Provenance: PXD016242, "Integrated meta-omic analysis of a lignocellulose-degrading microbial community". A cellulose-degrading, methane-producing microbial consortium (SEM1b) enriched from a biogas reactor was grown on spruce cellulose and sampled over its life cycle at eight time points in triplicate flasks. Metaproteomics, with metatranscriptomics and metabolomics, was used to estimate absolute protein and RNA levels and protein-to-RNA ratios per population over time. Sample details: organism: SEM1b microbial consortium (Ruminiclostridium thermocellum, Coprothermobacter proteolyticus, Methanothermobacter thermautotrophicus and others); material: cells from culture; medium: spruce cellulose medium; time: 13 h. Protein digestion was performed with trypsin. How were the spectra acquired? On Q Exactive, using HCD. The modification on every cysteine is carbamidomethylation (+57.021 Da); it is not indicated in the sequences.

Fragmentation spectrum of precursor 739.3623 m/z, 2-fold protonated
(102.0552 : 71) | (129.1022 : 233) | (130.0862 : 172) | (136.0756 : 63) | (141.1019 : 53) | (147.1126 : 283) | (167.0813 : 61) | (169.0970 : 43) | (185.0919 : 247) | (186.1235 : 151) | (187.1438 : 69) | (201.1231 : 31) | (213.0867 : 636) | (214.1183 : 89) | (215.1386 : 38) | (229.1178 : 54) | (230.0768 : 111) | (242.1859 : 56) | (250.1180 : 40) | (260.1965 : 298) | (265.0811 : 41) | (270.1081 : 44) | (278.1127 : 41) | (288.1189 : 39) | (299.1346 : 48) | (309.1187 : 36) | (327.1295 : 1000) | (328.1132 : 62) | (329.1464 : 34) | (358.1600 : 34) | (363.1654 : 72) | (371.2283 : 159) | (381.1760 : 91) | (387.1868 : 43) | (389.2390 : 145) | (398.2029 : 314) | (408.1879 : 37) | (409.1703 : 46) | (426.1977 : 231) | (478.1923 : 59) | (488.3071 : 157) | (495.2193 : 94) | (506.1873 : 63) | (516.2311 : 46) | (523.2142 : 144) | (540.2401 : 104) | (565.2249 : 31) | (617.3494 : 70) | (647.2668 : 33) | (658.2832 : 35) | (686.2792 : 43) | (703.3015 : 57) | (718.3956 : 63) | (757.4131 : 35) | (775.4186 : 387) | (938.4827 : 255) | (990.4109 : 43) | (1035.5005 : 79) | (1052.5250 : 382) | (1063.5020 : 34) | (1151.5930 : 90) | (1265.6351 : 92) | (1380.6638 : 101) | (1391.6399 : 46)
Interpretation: PDNVNYGTEVELK [confident, 99%]
Molecular formula: C64H100N16O24; Error: +0.3 ppm; Bonds covered: 12 of 12; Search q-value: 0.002; Taxon: Coprothermobacter proteolyticus; Neutral mass: 1476.710 Da; Peptide ends: one end was not made by the enzyme; Stretches of unproven order: none
Labelled peaks: 327.1295 [b3] | 213.0867 [b2] | 775.4186 [y7] | 1052.5250 [y9] | 398.2029 [a4] | 260.1965 [y2] | 147.1126 [y1] | 938.4827 [y8] | 185.0919 [a2] | 129.1022 [y1-H2O] | 426.1977 [b4] | 130.0862 [y1-NH3] | 371.2283 [y3-H2O] | 488.3071 [y4] | 186.1235 [int. NV-CO] | 389.2390 [y3] | 523.2142 [b5-NH3] | 230.0768 [int. DN] | 540.2401 [b5] | 1380.6638 [y12] | 1265.6351 [y11] | 1151.5930 [y10] | 214.1183 [int. NV] | 1035.5005 [y9-NH3] | 102.0552 [imm. E] | 617.3494 [y5] | 718.3956 [y6] | 136.0756 [imm. Y] | 703.3015 [b6] | 242.1859 [y2-H2O] | 229.1178 [int. EV] | 299.1346 [a3] | 409.1703 [b4-NH3] | 270.1081 [int. GTE-H2O] | 387.1868 [int. GTEV] | 990.4109 [b9] | 686.2792 [b6-NH3] | 278.1127 [int. NY] | 250.1180 [int. NY-CO] | 288.1189 [int. GTE] | 408.1879 [b4-H2O] | 309.1187 [b3-H2O] | 757.4131 [y7-H2O] | 358.1600 [int. EVE] | 329.1464 [int. DNV] | 201.1231 [int. EV-CO]